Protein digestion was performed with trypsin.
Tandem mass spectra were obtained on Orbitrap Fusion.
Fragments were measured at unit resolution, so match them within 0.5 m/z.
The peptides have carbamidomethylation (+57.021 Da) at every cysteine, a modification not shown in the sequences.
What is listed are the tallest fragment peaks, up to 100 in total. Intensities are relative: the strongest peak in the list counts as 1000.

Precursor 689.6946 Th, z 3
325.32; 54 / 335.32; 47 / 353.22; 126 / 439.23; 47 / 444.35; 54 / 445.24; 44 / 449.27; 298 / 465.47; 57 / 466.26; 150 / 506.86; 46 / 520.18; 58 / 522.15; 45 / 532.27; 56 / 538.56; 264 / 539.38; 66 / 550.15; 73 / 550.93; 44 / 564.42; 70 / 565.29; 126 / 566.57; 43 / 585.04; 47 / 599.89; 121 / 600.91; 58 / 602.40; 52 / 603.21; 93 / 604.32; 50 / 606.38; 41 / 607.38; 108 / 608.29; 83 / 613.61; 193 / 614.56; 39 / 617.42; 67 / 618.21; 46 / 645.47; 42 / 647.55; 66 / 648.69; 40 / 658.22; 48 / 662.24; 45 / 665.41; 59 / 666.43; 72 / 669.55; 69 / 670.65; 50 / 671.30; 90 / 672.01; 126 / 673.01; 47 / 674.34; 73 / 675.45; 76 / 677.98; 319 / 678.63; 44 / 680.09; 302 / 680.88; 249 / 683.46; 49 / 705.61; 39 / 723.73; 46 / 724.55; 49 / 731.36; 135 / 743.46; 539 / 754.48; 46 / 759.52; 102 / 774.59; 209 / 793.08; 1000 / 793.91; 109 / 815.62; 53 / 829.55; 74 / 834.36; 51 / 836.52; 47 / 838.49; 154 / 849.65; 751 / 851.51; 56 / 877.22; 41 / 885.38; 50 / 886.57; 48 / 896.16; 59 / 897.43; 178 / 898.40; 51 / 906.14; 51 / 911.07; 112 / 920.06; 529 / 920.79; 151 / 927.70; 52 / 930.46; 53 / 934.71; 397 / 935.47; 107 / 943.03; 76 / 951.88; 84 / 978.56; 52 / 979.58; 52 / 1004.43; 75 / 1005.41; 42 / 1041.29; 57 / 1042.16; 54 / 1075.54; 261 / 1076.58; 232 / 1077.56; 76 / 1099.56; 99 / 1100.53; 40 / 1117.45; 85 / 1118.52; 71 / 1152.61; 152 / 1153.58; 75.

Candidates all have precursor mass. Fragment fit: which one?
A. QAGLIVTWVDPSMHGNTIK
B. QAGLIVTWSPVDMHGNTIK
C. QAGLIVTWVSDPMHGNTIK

(C)
Matched ions (b and y): 13 for A, 11 for B and 15 for C.

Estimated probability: 0.99
What each peak is: y14^2 (793.08), y15^2 (849.65), y13^2 (743.46), y17^2 (934.71), y8^2 (449.27), y8 (897.43), b11-18 (1152.61), b5-17 (466.26), b4-17 (353.22), b6-17 (565.29), y11^2 (599.89), b14-18^2 (759.52), y10 (1099.56), b11-18 iso1 (1153.58), y5 (532.27), y8 iso1 (898.40), b7 (683.46), y10 iso1 (1100.53)